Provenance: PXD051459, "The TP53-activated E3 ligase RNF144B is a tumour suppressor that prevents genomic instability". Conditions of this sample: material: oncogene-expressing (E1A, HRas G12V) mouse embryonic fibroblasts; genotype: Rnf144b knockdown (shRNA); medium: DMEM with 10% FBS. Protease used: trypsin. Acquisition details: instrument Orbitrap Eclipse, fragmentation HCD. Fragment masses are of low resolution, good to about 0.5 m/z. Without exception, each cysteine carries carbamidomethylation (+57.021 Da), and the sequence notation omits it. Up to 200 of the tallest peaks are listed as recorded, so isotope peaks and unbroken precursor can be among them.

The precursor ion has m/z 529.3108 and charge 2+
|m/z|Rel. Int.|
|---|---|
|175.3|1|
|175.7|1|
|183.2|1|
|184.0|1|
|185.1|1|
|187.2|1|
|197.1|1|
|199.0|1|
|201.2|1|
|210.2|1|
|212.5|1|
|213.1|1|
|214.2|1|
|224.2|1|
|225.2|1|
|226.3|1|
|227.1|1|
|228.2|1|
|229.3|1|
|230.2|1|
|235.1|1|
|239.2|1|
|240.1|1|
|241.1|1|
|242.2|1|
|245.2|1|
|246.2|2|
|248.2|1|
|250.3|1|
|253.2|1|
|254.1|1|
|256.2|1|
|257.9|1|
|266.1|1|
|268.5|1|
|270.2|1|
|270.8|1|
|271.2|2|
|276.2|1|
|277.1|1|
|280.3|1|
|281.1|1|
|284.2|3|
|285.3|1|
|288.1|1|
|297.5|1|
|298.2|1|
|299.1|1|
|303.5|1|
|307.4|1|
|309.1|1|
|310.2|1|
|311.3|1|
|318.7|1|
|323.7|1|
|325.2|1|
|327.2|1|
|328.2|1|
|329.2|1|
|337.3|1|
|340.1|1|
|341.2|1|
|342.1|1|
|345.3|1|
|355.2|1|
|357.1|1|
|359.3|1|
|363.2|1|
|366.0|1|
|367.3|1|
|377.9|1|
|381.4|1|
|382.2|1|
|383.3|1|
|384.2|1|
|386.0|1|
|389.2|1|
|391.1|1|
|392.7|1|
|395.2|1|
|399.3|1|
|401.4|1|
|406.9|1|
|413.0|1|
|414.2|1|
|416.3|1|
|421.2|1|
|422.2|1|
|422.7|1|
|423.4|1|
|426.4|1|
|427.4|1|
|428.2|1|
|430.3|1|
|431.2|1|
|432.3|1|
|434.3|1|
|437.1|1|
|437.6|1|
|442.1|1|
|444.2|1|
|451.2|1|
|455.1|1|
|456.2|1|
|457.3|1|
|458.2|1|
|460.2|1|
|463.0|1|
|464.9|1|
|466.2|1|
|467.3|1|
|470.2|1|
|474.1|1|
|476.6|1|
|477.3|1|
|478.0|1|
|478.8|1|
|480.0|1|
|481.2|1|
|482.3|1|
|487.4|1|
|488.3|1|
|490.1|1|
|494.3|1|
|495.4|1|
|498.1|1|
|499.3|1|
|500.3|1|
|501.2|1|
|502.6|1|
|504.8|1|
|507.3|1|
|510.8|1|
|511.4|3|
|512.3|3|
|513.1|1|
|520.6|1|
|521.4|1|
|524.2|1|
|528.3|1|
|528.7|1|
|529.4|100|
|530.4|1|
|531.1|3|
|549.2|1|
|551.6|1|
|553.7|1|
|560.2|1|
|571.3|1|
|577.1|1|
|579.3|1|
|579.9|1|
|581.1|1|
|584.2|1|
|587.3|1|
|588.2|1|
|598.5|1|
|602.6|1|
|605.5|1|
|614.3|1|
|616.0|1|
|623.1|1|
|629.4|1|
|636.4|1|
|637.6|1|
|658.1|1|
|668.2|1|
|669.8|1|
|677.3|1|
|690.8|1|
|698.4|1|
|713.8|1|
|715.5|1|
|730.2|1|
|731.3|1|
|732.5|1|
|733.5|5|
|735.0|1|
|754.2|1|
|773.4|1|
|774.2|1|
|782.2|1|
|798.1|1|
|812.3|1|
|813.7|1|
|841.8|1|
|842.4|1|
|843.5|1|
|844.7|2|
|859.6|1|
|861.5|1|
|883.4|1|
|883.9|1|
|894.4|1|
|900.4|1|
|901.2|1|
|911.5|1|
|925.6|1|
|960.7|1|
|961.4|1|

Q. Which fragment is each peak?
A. 197.1 = b2; 228.2 = y2-18; 246.2 = y2; 325.2 = b3; 327.2 = y3-18; 345.3 = y3; 422.2 = b4; 482.3 = y4; 579.3 = y5; 636.4 = y6; 733.5 = y7; 843.5 = y8-18; 861.5 = y8; 911.5 = b9; 960.7 = y9

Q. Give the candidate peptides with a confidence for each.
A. PVQPGPHVVK [99%]

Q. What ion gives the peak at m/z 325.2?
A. The signal at m/z 325.2 corresponds to b3, namely the first 3 residues (PVQ), charge 1+.

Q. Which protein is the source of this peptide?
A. Filamin-B (Flnb, Q80X90), residues 420 to 429.